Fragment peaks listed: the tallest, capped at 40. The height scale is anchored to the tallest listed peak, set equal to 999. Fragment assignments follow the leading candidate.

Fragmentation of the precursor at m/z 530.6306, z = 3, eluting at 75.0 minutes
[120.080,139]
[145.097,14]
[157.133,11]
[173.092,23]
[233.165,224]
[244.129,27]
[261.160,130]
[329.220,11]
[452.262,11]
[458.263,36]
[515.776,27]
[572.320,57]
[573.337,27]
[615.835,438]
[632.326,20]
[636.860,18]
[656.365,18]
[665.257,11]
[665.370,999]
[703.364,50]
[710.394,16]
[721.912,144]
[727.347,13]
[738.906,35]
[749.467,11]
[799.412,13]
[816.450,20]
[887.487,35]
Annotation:
m/z 573.337: y5
m/z 458.263: y7^2 +RW
m/z 515.776: y8^2 +D
m/z 572.320: y9^2 +I
m/z 615.835: y10^2 +S
m/z 665.370: y11^2 +V
m/z 721.912: y12^2 +L
m/z 261.160: b2 +FL
m/z 656.365: b11-17^2
m/z 233.165: a2
m/z 120.080: imm(F)
Suggested sequence: FLVSIDRWPITSR
Posterior probability: 99%
PTMs: none; Formula: C74H116N20O19; Mass error: -1.6 ppm; Cleavages seen: 7 of 12; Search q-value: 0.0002; Observed mass: 1588.870 Da; Residues whose order the peaks leave open: R7-W8, P9-R13

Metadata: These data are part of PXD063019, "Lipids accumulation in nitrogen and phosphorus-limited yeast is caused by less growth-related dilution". Organisms in this study: Yarrowia lipolytica and Rhodotorula toruloides. Recorded for this sample: strain: IFO0880; material: cells; method: label-free data-dependent acquisition, Orbitrap Fusion Lumos. Proteolysis was carried out with trypsin. The fragmentation method was HCD.